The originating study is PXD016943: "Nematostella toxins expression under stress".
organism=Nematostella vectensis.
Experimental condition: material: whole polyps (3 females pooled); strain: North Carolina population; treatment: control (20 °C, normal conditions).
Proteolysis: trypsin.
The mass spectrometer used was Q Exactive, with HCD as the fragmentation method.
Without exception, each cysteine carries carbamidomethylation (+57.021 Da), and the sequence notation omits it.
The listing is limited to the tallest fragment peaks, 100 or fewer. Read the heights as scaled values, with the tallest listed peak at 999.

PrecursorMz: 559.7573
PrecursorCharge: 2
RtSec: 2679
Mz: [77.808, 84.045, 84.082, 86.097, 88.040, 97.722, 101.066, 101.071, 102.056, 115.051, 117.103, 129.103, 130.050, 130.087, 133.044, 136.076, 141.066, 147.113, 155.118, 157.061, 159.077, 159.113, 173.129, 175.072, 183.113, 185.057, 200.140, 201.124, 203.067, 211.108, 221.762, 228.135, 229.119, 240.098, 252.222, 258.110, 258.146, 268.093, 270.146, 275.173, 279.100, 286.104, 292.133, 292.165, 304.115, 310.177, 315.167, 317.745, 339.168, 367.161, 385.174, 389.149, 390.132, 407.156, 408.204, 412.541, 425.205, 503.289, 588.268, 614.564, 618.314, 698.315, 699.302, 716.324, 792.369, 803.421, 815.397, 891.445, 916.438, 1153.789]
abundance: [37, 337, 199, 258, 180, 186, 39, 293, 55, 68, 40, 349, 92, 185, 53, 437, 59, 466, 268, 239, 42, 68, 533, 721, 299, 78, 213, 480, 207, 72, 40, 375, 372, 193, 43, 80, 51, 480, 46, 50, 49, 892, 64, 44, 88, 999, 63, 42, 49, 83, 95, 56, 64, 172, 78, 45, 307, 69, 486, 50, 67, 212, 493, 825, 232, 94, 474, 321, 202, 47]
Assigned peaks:
* 147.113 = y1
* 310.177 = y2
* 425.205 = y3
* 588.268 = y4
* 716.324 = y5
* 815.397 = y6
* 408.204 = y6++
* 916.438 = y7
* 203.067 = b2
* 304.115 = b3
* 129.103 = y1-H2O
* 130.087 = y1-NH3
* 292.165 = y2-H2O
* 698.315 = y5-H2O
* 699.302 = y5-NH3
* 185.057 = b2-H2O
* 286.104 = b3-H2O
* 385.174 = b4-H2O
* 88.040 = a1
* 175.072 = a2
* 173.129 = int(TV-CO)
* 183.113 = int(TV-H2O)
* 200.140 = int(VQ-CO)
* 201.124 = int(TV)
* 228.135 = int(VQ)
* 279.100 = int(YD)
* 292.133 = int(QY)
* 407.156 = int(QYD)
* 84.045 = imm. Q-NH3
* 84.082 = imm. K-NH3
* 101.071 = imm. Q
* 136.076 = imm. Y
Possible peptides:
1. DSTVQYDYK - 0.99
Modified residues: none; Molecular formula: C49H71N11O19; Calculated monoisotopic mass: 1117.4928 Da; Precursor mass error: +6.5 ppm; Intensity explained: 72%; Cleavages seen: 7 of 8; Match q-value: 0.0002; Species: Nematostella vectensis